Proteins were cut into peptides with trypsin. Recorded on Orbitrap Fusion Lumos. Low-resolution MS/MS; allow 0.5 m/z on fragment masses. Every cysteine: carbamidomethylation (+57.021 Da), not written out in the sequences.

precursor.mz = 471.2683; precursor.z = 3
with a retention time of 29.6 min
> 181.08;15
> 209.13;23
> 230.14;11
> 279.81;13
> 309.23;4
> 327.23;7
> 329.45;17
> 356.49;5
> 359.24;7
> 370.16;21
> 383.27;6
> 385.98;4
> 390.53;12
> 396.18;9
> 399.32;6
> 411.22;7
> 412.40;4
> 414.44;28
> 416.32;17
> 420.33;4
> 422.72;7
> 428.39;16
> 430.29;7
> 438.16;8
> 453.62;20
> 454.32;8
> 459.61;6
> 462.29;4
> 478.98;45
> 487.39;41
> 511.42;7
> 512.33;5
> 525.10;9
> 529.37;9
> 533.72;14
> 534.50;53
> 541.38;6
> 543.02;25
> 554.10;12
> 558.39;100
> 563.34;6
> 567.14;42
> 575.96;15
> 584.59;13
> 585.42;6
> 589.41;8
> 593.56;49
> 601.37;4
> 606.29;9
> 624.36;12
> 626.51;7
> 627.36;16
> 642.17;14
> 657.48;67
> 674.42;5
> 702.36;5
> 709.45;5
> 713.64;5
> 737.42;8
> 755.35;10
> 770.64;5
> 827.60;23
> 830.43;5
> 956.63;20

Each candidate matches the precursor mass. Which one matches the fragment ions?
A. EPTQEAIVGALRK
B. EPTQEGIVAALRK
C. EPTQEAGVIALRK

B, peptide EPTQEGIVAALRK.

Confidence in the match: high
Peak assignments: 209.13 is b2-H2O | 279.81 is y5^2 | 329.45 is y6^2 | 385.98 is y7^2 | 396.18 is y11^3 | 399.32 is y3-NH3 | 414.44 is y8^2 | 416.32 is y3 | 438.16 is b4-H2O | 454.32 is b9-H2O^2 | 478.98 is y9^2 | 487.39 is y4 | 541.38 is y5-NH3 | 543.02 is y10^2 | 558.39 is y5 | 584.59 is y11-H2O^2 | 593.56 is y11^2 | 624.36 is b12-H2O^2 or b6-H2O | 642.17 is y12^2 or b6 | 657.48 is y6 | 737.42 is b7-H2O | 755.35 is b7 | 770.64 is y7 | 827.60 is y8 | 956.63 is y9